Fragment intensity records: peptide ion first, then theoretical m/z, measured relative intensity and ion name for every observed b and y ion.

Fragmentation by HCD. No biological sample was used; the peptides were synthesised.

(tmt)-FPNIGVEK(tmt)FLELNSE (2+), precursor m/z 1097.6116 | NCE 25
377.2386 [999] b1+
462.2195 [30] y4+
588.3343 [80] b3+
591.2620 [30] y5+
672.4080 [90] b8++
701.4184 [210] b4+
704.3461 [30] y6+
745.9422 [110] b9++
758.4398 [40] b5+
802.4843 [310] b10++
851.4146 [40] y7+
857.5082 [70] b6+
867.0056 [589] b11++
909.4960 [440] y14++
923.5476 [509] b12++
980.5690 [480] b13++
986.5508 [90] b7+
1024.0851 [360] b14++
1208.6724 [60] y8+
1337.7150 [40] y9+
1493.8049 [60] y11+
1817.9846 [40] y14+

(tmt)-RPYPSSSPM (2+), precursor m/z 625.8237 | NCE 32
150.0583 [20] y1+
247.1111 [999] y2+
334.1431 [110] y3+
372.2237 [40] b4++
386.2713 [140] b1+
415.7397 [50] b5++
459.2558 [150] b6++
502.7718 [380] b7++
551.2982 [80] b8++
605.2599 [70] y6+
646.3874 [90] b3+
830.4722 [50] b5+
865.3760 [40] y8+
917.5042 [120] b6+
1004.5363 [430] b7+

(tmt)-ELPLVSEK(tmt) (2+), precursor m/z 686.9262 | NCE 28
359.2128 [480] b1+
376.2757 [180] y1+
451.2814 [50] y6++
472.2969 [889] b2+
505.3183 [70] y2+
507.8235 [80] y7++
569.3496 [50] b3+
592.3503 [280] y3+
682.4337 [100] b4+
691.4188 [120] y4+
781.5021 [210] b5+
804.5028 [40] y5+
868.5341 [50] b6+
901.5556 [999] y6+
997.5767 [120] b7+
1014.6396 [240] y7+

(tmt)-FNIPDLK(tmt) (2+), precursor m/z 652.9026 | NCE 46
376.2757 [260] y1+
377.2386 [500] b1+
489.3598 [470] y2+
491.2816 [999] b2+
604.3656 [160] b3+
701.4395 [340] y4+
814.5236 [20] y5+
816.4453 [90] b5+

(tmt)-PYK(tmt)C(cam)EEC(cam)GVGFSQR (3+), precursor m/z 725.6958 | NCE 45
175.1190 [999] y1+
303.1775 [130] y2+
327.2230 [30] b1+
390.2096 [130] y3+
424.2757 [160] b3++
490.2863 [330] b2+
504.2910 [150] b4++
537.2780 [100] y4+
568.8124 [220] b5++
594.2994 [280] y5+
633.3337 [250] b6++
693.3679 [70] y6+
713.3490 [210] b7++
741.8597 [370] b8++
750.3893 [250] y7+
791.3939 [70] b9++
819.9047 [60] b10++
843.4005 [50] y12++
910.4200 [320] y8+
1039.4625 [230] y9+
1168.5051 [140] y10+
1328.5358 [160] y11+

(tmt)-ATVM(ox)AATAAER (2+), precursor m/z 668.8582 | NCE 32
175.1190 [999] y1+
301.2073 [569] b1+
304.1616 [40] y2+
375.1987 [40] y3+
402.2550 [340] b2+
446.2358 [250] y4+
501.3234 [350] b3+
547.2834 [90] y5+
618.3206 [120] y6+
648.3588 [170] b4+
689.3577 [250] y7+
719.3959 [110] b5+
790.4330 [160] b6+
836.3931 [140] y8+
891.4807 [140] b7+
935.4615 [110] y9+
962.5178 [120] b8+
1033.5549 [120] b9+
1036.5092 [220] y10+
1162.5975 [250] b10+

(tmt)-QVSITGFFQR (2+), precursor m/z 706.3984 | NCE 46
175.1190 [719] y1+
303.1775 [130] y2+
358.2288 [999] b1+
450.2459 [80] y3+
457.2972 [450] b2+
544.3292 [739] b3+
597.3143 [30] y4+
654.3358 [100] y5+
657.4133 [210] b4+
755.3835 [80] y6+
758.4610 [150] b5+
815.4824 [270] b6+
868.4676 [40] y7+
955.4996 [80] y8+
962.5508 [50] b7+
1054.5680 [50] y9+

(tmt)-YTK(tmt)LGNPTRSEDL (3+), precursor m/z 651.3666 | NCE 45
132.1019 [170] y1+
247.1288 [160] y2+
310.1559 [30] y5++
393.2336 [500] b1+
426.2732 [370] b3++
482.8152 [180] b4++
494.2812 [210] b2+
511.3260 [589] b5++
568.3474 [999] b6++
616.8738 [50] b7++
619.3046 [60] y5+
667.3976 [110] b8++
720.3522 [30] y6+
817.4050 [170] y7+
851.5391 [20] b3+
931.4479 [30] y8+
988.4694 [170] y9+
1101.5535 [70] y10+
1135.6876 [40] b6+